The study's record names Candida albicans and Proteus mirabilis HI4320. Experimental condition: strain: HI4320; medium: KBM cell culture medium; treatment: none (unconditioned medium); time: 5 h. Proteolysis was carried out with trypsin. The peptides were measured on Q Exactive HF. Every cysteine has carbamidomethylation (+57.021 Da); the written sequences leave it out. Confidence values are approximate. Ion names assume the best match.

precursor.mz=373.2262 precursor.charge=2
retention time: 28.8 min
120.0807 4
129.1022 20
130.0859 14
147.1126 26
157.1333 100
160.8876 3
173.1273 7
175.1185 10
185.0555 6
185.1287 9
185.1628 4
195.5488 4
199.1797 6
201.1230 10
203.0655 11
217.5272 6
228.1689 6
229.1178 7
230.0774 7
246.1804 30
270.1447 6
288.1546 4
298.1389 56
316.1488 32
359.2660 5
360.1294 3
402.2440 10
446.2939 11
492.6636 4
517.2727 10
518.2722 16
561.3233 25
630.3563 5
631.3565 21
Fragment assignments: 147.1126 is y1, 246.1804 is y2, 359.2660 is y3, 446.2939 is y4, 561.3233 is y5, 185.1287 is b2, 129.1022 is y1-H2O, 130.0859 is y1-NH3, 228.1689 is y2-H2O, 157.1333 is a2, 173.1273 is int SL-CO, 185.0555 is int DS-H2O, 201.1230 is int SL, 203.0655 is int DS, 229.1178 is int ID, 298.1389 is int IDS-H2O, 316.1488 is int IDS
Candidates, best first:
  AIDSLVK - 99%
PTMs: none
Formula: C33H60N8O11
Calculated monoisotopic mass: 744.4382 Da
Precursor error: -0.4 ppm
Bond coverage: 5 of 6
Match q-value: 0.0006
Protein: 2-dehydro-3-deoxyphosphooctonate aldolase (kdsA, B4EVS0)
Species: Proteus mirabilis
Measured neutral mass: 744.438 Da
Residues the ladder does not order: A1-I2